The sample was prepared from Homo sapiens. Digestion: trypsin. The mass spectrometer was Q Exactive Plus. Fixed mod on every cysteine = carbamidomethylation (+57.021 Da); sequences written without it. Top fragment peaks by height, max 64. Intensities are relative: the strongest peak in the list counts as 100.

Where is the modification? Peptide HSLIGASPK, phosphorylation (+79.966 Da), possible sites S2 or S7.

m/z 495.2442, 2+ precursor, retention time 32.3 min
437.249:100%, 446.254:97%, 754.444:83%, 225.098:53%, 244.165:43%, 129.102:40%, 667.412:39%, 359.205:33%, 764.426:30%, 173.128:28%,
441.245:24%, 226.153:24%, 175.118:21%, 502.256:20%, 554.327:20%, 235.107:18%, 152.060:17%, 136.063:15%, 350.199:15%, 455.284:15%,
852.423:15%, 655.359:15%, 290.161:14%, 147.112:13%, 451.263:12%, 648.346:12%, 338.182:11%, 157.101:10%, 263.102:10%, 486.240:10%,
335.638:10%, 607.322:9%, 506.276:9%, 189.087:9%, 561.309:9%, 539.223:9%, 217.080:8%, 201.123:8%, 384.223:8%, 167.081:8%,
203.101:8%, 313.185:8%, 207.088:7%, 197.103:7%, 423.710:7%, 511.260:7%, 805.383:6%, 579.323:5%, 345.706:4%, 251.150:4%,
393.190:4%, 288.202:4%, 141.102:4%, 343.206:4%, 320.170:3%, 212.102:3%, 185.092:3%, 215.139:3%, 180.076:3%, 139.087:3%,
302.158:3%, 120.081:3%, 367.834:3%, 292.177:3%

Assigned site S7: HSLIGAS[+79.9663]PK. There is a fit between b_2 at 225.098, b_6++ at 290.161 and b_4 at 451.263 and S7, and none between b_2 at 225.098, b_6++ at 290.161 and b_4 at 451.263 and S2.

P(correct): 99%
Assignments:
| m/z | ion |
|---|---|
| 129.102 | y_1-H2O |
| 147.112 | y_1 |
| 173.128 | SL-CO internal |
| 197.103 | a_2 |
| 201.123 | SL internal |
| 207.088 | b_2-H2O |
| 225.098 | b_2 |
| 226.153 | y_2-H2O |
| 244.165 | y_2 |
| 290.161 | b_6++ |
| 313.185 | y_3-H3PO4 |
| 320.170 | b_3-H2O |
| 338.182 | b_3 |
| 384.223 | y_4-H3PO4 |
| 441.245 | y_5-H3PO4 |
| 446.254 | precursor-H3PO4++ |
| 451.263 | b_4 |
| 486.240 | precursor-H2O++ |
| 539.223 | y_5 |
| 554.327 | y_6-H3PO4 |
| 561.309 | b_6-H2O |
| 579.323 | b_6 |
| 648.346 | b_7-H3PO4 |
| 667.412 | y_7-H3PO4 |
| 754.444 | y_8-H3PO4 |
| 852.423 | y_8 |